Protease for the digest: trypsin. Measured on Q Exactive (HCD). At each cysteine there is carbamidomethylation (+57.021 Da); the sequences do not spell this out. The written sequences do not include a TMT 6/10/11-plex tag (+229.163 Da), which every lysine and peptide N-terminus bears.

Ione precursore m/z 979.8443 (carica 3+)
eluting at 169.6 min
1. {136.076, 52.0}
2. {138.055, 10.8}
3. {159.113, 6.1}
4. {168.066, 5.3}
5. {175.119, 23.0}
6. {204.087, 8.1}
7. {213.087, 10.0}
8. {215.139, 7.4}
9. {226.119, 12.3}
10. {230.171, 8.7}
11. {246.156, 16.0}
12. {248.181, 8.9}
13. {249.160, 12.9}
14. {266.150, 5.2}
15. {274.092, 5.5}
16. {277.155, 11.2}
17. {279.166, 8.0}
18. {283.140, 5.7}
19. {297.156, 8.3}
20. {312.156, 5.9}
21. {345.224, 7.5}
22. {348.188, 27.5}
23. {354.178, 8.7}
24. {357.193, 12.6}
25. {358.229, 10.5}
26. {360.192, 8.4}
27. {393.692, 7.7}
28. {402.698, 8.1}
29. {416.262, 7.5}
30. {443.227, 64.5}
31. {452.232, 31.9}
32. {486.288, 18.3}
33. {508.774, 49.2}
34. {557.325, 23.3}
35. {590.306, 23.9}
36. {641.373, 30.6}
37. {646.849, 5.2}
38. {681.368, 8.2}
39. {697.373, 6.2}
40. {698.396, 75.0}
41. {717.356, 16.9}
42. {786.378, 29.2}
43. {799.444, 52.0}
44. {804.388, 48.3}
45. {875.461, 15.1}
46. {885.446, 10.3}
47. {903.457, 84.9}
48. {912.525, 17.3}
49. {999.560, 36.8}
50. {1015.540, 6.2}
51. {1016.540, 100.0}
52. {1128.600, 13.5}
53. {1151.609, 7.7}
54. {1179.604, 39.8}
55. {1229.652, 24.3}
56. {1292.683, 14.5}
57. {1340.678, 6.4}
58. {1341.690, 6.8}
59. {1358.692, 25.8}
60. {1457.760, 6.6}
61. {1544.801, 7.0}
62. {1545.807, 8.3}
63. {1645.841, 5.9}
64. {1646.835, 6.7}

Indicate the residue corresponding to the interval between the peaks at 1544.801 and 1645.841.
Observed 101.040, residue mass 101.048, matched to threonine (T).

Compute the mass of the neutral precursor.
2936.511 Da, where the mass equals 3 times (m/z − 1.00728).

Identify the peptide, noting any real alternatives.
{"QGAACSVLYLTSVETESLTGPQAVAR": "confident, 99%"}

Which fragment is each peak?
Y immonium (136.076), y1 (175.119), int(LT) (215.139), int(PQ) (226.119), cleaved tag (230.171), y2 (246.156), int(LY-CO) (249.160), int(LY) (277.155), int(GPQ) (283.140), int(PQA) (297.156), y3 (345.224), int(GPQA) (354.178), b1 (358.229), y4 (416.262), b3 (486.288), b4 (557.325), y6 (641.373), y7-NH3 (681.368), y7 (698.396), b5 (717.356), b6-H2O (786.378), y8 (799.444), b6 (804.388), a7 (875.461), b7-H2O (885.446), b7 (903.457), y9 (912.525), y10 (999.560), b8 (1016.540), y11 (1128.600), a9 (1151.609), b9 (1179.604), y12 (1229.652), b10 (1292.683), y13-H2O (1340.678), y13-H2O 13C (1341.690), y13 (1358.692), y14 (1457.760), y15 (1544.801), y15 13C (1545.807), y16 (1645.841), y16 13C (1646.835)

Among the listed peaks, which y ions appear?
y1, y2, y3, y4, y6, y7, y8, y9, y10, y11, y12, y13, y14, y15 and y16.